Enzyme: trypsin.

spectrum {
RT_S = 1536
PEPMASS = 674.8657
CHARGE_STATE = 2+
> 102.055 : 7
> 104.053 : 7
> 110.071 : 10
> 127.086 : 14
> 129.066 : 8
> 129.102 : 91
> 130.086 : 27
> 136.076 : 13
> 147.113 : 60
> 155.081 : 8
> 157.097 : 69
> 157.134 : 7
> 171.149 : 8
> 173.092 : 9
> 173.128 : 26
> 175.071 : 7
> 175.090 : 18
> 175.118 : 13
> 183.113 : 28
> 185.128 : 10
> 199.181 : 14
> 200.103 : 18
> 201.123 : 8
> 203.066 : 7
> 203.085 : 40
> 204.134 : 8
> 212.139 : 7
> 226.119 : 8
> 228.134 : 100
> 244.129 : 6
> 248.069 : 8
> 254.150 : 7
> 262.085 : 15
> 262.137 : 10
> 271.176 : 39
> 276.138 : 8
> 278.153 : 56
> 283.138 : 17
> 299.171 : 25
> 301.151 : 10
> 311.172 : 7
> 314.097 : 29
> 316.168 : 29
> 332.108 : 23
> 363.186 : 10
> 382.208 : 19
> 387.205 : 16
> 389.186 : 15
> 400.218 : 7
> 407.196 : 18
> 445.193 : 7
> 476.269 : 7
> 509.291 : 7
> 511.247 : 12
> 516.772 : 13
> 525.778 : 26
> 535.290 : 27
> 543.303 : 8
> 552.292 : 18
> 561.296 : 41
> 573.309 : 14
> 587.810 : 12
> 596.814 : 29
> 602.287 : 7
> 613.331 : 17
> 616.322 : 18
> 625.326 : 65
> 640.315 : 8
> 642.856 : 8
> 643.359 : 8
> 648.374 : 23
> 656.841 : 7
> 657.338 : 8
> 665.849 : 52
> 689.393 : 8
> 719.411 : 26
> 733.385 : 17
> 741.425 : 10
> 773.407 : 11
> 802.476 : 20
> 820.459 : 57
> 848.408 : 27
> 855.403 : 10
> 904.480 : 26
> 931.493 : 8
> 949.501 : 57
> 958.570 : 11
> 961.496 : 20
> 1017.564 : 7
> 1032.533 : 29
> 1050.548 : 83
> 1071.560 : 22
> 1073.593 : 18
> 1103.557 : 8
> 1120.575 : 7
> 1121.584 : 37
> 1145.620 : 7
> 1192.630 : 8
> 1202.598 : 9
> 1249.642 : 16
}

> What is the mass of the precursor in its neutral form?
1347.717 Da, which is the difference m/z − 1.00728 multiplied by 2.

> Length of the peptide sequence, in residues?
Residue count: 13.

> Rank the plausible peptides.
- VGAATETALKEMK (90%)

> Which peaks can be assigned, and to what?
102.06 = imm(E), 104.05 = imm(M), 129.07 = int(GA), 129.10 = a2, 130.09 = y1-NH3, 147.11 = y1, 155.08 = int(AT-H2O), 157.10 = b2, 157.13 = int(AL-CO), 173.09 = int(AT), 185.13 = int(AL), 200.10 = int(GAA), 226.12 = int(AAT-H2O), 228.13 = b3, 244.13 = int(AAT), 271.18 = a4, 278.15 = y2, 299.17 = b4, 301.15 = int(GAAT), 382.21 = b5-H2O, 389.19 = y3-H2O, 400.22 = b5, 407.20 = y3, 511.25 = b6-H2O, 516.77 = y9-H2O 2+, 525.78 = y9 2+, 535.29 = y4, 552.29 = y10-H2O 2+, 561.30 = y10 2+, 587.81 = y11-H2O 2+, 596.81 = y11 2+, 616.32 = y12-H2O 2+, 625.33 = y12 2+, 648.37 = y5, 665.85 = p-H2O 2+, 719.41 = y6, 820.46 = y7, 931.49 = y8-H2O, 949.50 = y8, 1032.53 = y9-H2O, 1050.55 = y9, 1071.56 = b11, 1121.58 = y10, 1192.63 = y11, 1202.60 = b12, 1249.64 = y12
Likely also present: DSEIYKHLTDK, 2+, precursor 674.84. Ions: 203.07 = b2, 262.14 = y2, 332.11 = b3, 363.19 = y3, 445.19 = b4, 476.27 = y4, 613.33 = y5, 741.43 = y6, 1017.56 = y8